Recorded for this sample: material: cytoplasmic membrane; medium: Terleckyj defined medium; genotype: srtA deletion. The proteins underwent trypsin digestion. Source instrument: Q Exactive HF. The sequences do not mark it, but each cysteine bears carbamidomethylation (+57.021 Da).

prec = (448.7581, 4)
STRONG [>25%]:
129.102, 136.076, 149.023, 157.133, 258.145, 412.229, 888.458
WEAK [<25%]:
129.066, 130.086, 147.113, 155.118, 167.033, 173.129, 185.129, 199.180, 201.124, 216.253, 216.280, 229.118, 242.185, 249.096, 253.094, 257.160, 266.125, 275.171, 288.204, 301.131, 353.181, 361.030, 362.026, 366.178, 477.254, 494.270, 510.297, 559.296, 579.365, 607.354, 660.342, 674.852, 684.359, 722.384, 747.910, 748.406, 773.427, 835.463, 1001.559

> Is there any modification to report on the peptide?
None to report.

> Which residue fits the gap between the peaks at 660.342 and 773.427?
It works out to 113.085, which fits leucine or isoleucine (L/I) (residue mass 113.084).

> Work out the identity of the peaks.
129.10: y1-H2O
130.09: y1-NH3
147.11: y1
157.13: a2
185.13: b2
257.16: y2-H2O
258.15: y2-NH3
275.17: y2
366.18: internal-LDH
412.23: y3
494.27: internal-KLDH
510.30: b9++
559.30: y4
660.34: y5
674.85: y11-H2O++
747.91: y12++
748.41: y12++ isotope
773.43: y6
888.46: y7
1001.56: y8

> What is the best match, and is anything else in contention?
AIIKLDHIDITFHQK
ID confidence: confident

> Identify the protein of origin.
Methionine import ATP-binding protein MetN (metN, Q93DA2), residues 4 to 18.

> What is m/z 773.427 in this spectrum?
Identity of m/z 773.427: y6 - the last 6 residues (ITFHQK), charge 1+.